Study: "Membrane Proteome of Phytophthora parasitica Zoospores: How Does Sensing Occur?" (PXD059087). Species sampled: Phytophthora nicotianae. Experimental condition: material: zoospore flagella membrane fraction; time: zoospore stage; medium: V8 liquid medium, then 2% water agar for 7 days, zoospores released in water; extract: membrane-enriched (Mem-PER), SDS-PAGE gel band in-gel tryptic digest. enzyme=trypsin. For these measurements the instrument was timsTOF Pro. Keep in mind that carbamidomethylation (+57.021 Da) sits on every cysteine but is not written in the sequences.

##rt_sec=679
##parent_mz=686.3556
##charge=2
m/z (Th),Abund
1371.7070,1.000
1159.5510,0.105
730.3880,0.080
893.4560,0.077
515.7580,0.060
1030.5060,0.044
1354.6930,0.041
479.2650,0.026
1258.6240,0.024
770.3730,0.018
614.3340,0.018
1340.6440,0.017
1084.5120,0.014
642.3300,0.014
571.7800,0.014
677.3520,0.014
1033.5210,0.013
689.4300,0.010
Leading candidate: LVEHYQANELR [very high]
Chemical formula: C60H94N18O19 | Mass error: +1.7 ppm | Explained intensity: 94% | Backbone bonds with an ion: 7 of 10 | Precursor neutral mass: 1370.697 Da | Order taken from the database: A7-E9, L10-R11
Explained peaks: b4 at 479.27, y8²⁺ at 515.76, a5 at 614.33, b5 at 642.33, p-H2O²⁺ at 677.35, y6 at 730.39, b6 at 770.37, y7 at 893.46, y8 at 1030.51, b9 at 1084.51, y9 at 1159.55, y10 at 1258.62, p at 1371.71